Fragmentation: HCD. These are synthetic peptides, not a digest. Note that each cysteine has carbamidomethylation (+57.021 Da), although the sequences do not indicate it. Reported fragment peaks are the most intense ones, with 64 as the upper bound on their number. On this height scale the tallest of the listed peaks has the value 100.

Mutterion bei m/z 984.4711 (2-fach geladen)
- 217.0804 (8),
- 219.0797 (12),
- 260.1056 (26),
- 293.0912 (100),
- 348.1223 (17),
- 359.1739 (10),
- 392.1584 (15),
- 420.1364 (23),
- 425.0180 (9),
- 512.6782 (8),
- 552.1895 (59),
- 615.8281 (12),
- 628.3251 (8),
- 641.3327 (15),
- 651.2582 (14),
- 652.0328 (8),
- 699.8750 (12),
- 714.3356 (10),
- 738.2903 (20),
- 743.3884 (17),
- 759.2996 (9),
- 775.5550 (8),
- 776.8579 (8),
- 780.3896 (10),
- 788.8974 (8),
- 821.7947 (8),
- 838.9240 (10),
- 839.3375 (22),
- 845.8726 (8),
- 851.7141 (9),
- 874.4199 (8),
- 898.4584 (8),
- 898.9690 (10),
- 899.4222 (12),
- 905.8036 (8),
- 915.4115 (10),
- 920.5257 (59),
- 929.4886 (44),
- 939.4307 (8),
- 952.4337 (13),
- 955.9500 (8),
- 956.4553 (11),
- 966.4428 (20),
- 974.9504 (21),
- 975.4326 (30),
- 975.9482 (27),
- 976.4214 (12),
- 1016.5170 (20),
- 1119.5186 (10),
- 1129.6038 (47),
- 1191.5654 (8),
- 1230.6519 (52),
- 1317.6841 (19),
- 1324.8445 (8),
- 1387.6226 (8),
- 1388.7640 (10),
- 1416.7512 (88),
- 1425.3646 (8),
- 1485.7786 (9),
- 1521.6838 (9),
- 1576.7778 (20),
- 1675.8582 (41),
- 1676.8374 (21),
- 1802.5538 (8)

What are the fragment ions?
293.09 → y2 +CN
392.16 → y3 +V
552.19 → y4 +C
651.26 → y5 +V
738.29 → y6 +S
839.34 → y7 +T
359.17 → b3 +MVQ
929.49 → b8
1016.52 → b9 +S
1129.60 → b10 +L
1230.65 → b11 +T
615.83 → b11++
1317.68 → b12 +S
1416.75 → b13 +V
1576.78 → b14 +C
788.90 → b14++
1675.86 → b15 +V
699.88 → b13-H2O++
1388.76 → a13
975.95 → prec-NH3++
260.11 → internal-VC
420.14 → internal-CVC

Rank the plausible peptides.
MVQVSRDISLTSVCVCN (99%)

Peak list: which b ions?
b3, b8, b9, b10, b11, b12, b13, b14 and b15.